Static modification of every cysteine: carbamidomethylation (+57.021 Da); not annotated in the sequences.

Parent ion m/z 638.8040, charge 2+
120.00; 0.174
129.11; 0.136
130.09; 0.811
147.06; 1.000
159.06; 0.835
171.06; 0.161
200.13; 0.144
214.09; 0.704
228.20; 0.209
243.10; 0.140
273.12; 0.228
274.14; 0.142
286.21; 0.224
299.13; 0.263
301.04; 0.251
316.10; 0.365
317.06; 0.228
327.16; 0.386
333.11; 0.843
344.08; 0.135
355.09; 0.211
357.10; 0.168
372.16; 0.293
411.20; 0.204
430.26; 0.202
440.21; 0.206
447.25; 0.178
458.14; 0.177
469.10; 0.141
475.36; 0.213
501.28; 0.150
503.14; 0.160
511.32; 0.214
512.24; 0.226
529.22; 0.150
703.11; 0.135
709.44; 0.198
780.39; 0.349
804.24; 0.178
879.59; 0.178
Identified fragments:
m/z 147.06: y1
m/z 333.11: y2
m/z 447.25: y3
m/z 214.09: b2
m/z 327.16: b3
m/z 129.11: y1-H2O
m/z 316.10: y2-NH3
m/z 501.28: y4-NH3
m/z 299.13: a3
m/z 159.06: imm. W
Possible identities:
1) VNLETAMANWQ (near certain)
Formula: C55H85N15O18S | Monoisotopic mass: 1275.5918 Da | Mass error: +1.3 ppm | Explained intensity: 43% | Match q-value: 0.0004 | Precursor neutral mass: 1275.593 Da | Order taken from the database: V1-N2, E4-A8

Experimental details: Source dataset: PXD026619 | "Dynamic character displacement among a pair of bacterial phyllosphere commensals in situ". The study's record names Rhizobium sp. Leaf68 and Sphingomonas sp. Leaf257. Proteolysis was carried out with trypsin. Recorded with HCD fragmentation (instrument: Orbitrap Fusion). Fragment masses are of low resolution, good to about 0.5 m/z.